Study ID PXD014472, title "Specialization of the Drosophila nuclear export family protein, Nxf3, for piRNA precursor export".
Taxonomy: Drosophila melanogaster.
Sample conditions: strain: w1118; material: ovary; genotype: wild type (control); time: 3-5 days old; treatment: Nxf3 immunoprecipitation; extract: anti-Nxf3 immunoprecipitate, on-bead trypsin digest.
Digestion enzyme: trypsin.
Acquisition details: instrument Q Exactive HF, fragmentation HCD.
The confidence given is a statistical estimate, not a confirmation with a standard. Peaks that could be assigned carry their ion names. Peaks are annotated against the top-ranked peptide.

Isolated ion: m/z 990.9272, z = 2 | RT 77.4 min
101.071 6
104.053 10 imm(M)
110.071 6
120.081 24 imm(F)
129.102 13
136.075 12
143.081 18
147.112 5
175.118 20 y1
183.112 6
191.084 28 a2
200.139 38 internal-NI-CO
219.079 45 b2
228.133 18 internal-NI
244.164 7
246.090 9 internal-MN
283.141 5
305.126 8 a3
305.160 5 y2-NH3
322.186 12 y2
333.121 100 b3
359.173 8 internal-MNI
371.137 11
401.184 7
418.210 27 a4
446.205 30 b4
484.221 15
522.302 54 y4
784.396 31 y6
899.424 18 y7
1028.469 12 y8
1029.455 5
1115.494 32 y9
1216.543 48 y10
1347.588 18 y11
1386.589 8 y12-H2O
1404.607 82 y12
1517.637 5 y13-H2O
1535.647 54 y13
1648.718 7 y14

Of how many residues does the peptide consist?
A total of 17 residues.

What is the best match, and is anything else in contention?
SMNIMGMTSEDFN(deam)SIFR
Certainty: almost certain

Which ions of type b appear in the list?
b2, b3 and b4.

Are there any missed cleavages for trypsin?
There are none.

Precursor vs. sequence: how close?
Using the theoretical m/z of 990.9286, one obtains an error of -1.4 ppm.

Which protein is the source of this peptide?
Myosin heavy chain, non-muscle (zip, Q99323), residues 424 to 440 (not unique: other genes encoding it, 2).